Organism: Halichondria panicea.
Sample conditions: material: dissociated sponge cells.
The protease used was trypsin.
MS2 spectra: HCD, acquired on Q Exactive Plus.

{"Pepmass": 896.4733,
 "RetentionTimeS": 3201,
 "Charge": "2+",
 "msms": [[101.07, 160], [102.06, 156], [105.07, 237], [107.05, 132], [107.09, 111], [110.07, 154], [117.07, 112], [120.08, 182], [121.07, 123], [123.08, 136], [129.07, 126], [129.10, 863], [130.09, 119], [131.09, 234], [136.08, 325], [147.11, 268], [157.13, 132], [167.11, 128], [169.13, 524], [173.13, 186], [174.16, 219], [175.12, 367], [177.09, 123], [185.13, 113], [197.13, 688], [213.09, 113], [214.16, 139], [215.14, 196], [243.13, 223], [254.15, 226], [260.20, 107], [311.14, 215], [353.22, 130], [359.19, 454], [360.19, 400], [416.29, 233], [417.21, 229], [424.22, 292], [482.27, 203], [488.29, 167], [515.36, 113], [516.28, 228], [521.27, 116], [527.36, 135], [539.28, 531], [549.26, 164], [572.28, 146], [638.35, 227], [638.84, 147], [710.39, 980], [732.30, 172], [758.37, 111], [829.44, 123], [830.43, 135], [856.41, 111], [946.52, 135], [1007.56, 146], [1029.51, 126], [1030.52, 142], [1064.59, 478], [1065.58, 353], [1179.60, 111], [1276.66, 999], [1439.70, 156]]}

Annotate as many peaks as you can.
y1 +R	175.12
y7	710.39
y10 +PSL	1007.56
y11 +G	1064.59
y13^2 +PD	638.84
b3 +GVP	254.15
b4 +V	353.22
b5 +Y	516.28
b12	1179.60
b13 +P	1276.66
a2	129.10
a5	488.29
internal PVY	360.19
immonium Q	101.07
immonium Y	136.08

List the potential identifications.
GVPVYPDGPSLPPGGVQR, confident